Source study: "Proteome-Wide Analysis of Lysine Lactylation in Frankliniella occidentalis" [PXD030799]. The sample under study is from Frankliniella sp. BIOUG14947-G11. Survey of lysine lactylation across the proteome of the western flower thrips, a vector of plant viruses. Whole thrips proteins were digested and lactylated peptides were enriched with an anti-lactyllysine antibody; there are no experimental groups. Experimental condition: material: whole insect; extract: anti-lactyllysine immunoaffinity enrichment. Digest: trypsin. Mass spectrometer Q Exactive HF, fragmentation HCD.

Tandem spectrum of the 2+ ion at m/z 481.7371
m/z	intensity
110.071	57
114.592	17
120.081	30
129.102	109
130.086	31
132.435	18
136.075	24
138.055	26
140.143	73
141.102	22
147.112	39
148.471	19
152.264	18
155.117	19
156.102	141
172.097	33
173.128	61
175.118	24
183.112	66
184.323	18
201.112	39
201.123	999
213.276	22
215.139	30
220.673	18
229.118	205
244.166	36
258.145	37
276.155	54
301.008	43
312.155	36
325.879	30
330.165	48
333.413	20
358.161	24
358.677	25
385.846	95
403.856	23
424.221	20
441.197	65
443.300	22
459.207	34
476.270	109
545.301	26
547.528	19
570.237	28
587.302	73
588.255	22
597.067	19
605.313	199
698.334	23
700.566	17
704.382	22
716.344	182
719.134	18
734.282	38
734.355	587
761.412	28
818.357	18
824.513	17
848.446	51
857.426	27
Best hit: DLEEK[+72.0211]EK (very likely)
Modified residues: lactylation on K5
Share of listed intensity explained: 66%
Backbone bonds with an ion: 6 of 6
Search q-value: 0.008
Observed mass: 961.460 Da
Order not fixed by the main ion series: none
Fragment annotation: 129.102 y1-18, 130.086 y1-17, 147.112 y1, 201.123 a2, 229.118 b2, 258.145 y2-18, 276.155 y2, 330.165 a3, 358.161 b3, 358.677 y5-18(2+), 424.221 y6(2+), 441.197 internal EEK[+72.0211]-18, 459.207 internal EEK[+72.0211], 476.270 y3, 587.302 y4-18, 605.313 y4, 716.344 y5-18, 734.355 y5